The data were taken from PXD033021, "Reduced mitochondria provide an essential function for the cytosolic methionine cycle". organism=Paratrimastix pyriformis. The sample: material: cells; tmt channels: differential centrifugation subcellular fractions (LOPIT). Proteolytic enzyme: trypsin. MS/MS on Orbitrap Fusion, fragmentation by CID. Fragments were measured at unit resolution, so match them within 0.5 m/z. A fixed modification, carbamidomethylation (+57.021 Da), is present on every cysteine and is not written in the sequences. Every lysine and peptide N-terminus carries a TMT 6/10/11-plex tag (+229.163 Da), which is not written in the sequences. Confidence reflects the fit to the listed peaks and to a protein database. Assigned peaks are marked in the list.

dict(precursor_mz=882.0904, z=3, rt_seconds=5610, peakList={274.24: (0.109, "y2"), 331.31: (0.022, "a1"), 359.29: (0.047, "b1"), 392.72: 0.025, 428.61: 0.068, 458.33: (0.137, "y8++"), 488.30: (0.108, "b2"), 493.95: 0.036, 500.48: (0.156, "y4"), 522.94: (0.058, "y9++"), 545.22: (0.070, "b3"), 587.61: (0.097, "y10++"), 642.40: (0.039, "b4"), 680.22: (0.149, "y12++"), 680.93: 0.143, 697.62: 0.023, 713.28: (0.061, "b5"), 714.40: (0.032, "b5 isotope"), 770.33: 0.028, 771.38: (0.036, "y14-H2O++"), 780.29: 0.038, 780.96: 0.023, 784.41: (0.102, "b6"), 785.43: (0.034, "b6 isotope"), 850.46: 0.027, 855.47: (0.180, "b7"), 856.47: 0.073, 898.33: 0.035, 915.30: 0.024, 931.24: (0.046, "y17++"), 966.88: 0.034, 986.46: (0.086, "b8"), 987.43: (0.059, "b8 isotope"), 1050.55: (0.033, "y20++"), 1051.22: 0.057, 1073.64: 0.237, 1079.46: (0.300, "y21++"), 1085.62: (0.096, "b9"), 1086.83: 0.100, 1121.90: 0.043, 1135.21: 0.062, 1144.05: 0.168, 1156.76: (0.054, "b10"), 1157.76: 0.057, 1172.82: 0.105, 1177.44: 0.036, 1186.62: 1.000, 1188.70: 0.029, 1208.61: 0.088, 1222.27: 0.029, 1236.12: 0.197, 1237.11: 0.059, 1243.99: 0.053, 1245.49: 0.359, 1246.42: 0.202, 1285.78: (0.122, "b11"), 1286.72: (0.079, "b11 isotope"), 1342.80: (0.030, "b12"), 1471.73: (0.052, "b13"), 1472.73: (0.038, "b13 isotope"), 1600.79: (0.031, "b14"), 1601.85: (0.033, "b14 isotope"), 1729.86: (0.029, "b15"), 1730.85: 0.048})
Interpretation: EEGPAAAMVAEGEEEGAMRPEVR, near certain
PTMs: only the fixed ones
Calculated mass: 2643.2472 Da
Precursor mass error: +0.8 ppm
Explained intensity: 42%
Backbone bonds with an ion: 17 of 22
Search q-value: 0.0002
From protein: Nucleolar GTP-binding protein 1 (PAPYR_7675, A0ABQ8UF03)
Location: 423-445
Protein's organism: Paratrimastix pyriformis
Measured neutral mass: 2643.249 Da